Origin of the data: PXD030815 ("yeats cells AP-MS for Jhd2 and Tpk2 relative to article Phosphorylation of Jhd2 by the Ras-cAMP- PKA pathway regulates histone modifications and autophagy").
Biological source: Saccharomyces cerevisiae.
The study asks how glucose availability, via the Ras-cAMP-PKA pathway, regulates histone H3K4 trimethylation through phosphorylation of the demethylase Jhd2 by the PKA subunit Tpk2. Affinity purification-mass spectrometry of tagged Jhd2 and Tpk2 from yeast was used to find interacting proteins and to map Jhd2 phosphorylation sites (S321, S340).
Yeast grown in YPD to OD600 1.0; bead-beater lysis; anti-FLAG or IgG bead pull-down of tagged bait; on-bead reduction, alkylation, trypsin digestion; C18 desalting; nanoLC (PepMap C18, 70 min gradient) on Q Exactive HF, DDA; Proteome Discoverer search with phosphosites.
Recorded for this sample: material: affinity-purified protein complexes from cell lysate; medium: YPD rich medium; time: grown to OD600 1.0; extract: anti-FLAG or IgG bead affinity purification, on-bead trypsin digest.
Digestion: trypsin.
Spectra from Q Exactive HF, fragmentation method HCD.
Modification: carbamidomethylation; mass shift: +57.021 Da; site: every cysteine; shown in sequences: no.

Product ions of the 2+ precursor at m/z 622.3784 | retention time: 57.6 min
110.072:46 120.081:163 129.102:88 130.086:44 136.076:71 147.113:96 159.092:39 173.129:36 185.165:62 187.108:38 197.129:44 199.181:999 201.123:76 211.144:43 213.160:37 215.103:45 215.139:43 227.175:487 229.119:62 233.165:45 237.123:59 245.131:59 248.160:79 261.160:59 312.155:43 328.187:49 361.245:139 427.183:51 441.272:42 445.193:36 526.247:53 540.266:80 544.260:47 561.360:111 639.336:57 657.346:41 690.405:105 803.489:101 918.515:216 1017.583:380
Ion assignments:
  147.11 y1 +K
  248.16 y2 +T
  361.25 y3 +L
  561.36 y5 +SI
  690.41 y6 +E
  803.49 y7 +I
  918.52 y8 +D
  1017.58 y9 +V
  227.18 b2 +LI
  441.27 b4 +VD
  129.10 y1-18
  130.09 y1-17
  199.18 a2
  173.13 SI-28 internal
  185.17 IV-28 internal
  187.11 VD-28 internal
  197.13 LT-18 internal
  201.12 SI internal
  213.16 IV internal
  215.10 VD internal
  215.14 LT internal
  229.12 DI internal
  328.19 IVD internal
  445.19 DIES internal
Putative peptide: LIVDIESILTK - 99%
Mods: none; Elemental formula: C57H102N12O18; Bond coverage: 8 of 10; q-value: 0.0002; Measured neutral mass: 1242.742 Da